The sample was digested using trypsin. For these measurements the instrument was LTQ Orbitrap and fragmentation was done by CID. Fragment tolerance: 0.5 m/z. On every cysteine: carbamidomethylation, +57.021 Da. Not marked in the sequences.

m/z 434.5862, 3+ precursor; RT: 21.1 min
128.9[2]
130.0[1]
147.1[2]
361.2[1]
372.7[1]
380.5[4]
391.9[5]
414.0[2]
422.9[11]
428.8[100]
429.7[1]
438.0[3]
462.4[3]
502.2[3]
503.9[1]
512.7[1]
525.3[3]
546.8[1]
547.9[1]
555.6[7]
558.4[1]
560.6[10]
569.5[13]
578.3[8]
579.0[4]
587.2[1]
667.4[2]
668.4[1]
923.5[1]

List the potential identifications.
EGIKDRLETLK [confident]

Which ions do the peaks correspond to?
precursor-H2O+++ 428.8 | b10-H2O++ 569.5 | y10+++ 391.9 | y6++ 380.5 | b8-H2O++ 462.4 | y7++ 438.0 | y8++ 502.2 | b5-H2O 525.3 | y1 147.1